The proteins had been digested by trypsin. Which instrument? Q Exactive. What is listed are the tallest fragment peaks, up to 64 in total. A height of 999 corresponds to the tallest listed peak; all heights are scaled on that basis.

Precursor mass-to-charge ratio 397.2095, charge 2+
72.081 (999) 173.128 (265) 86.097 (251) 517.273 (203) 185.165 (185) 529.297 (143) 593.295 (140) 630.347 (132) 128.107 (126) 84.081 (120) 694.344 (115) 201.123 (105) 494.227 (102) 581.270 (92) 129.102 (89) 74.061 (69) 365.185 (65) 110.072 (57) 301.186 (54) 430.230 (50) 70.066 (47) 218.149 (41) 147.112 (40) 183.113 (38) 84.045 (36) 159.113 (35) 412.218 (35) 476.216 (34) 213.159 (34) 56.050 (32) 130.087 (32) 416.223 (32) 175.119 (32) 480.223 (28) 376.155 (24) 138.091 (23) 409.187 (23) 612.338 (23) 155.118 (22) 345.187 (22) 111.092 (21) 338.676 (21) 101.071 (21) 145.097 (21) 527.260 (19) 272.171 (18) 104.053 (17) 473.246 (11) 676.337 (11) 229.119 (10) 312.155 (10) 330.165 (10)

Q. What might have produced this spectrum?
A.
1. VTVEM(+15.99)AK (0.99)

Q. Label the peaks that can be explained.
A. 72.081: imm(V) | 74.061: imm(T) | 84.045: imm(E-H2O) | 84.081: imm(K-NH3) | 104.053: imm(M) | 129.102: y1-H2O | 130.087: y1-NH3 | 147.112: y1 | 173.128: a2 | 183.113: b2-H2O | 201.123: b2 | 218.149: y2 | 229.119: VE internal | 301.186: y3-CH4SO | 312.155: TVE-H2O internal | 330.165: TVE internal | 365.185: y3 | 376.155: VEM(+15.99) internal | 430.230: y4-CH4SO | 476.216: y4-H2O | 494.227: y4 | 529.297: y5-CH4SO | 593.295: y5 | 630.347: y6-CH4SO | 676.337: y6-H2O | 694.344: y6

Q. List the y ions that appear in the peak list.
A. y1, y2, y3, y4, y5 and y6.

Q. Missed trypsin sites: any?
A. Missed sites: 0.

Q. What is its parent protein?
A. Uncharacterized protein (MEDL_53270, A0A8S3UF80), residues 381 to 387.